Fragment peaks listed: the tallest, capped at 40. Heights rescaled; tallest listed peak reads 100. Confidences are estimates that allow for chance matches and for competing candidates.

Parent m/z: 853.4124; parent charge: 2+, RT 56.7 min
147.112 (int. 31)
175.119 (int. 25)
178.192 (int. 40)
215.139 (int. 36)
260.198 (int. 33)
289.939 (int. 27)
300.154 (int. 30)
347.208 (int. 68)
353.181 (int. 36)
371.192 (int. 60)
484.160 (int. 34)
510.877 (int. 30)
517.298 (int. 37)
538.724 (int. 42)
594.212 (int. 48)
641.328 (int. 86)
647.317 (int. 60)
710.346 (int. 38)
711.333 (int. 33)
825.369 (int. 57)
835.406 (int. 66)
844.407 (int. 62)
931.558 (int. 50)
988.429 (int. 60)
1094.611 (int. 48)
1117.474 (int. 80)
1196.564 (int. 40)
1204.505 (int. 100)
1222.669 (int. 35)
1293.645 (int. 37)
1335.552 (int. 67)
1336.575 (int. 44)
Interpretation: EGC(cam)HQYSLTIEQLK
Match confidence: 99%
Mods: carbamidomethylation on C3
Explained intensity: 34%
Bonds covered: 7 of 13
Protein's organism: Homo sapiens
Stretches of unproven order: E1-H4, S7-T9, E11-Q12
Identified fragments:
y1	147.112
y2	260.198
int. IEQ-H2O	353.181
int. IEQ	371.192
b4	484.160
y4	517.298
b9²⁺	538.724
b5-H2O	594.212
precursor-H2O²⁺	844.407
y8	931.558
y9	1094.611
y10	1222.669

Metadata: This sample is of Homo sapiens origin. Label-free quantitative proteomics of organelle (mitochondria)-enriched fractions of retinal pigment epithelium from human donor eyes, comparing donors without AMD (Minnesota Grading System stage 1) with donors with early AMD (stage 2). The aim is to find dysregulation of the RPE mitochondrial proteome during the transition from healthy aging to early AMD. The sample: material: retinal pigment epithelium, organelle-enriched fraction; clinical group: early AMD (Minnesota Grading System stage 2). Peptides were produced with trypsin as the protease. These spectra were measured on Orbitrap Fusion Lumos.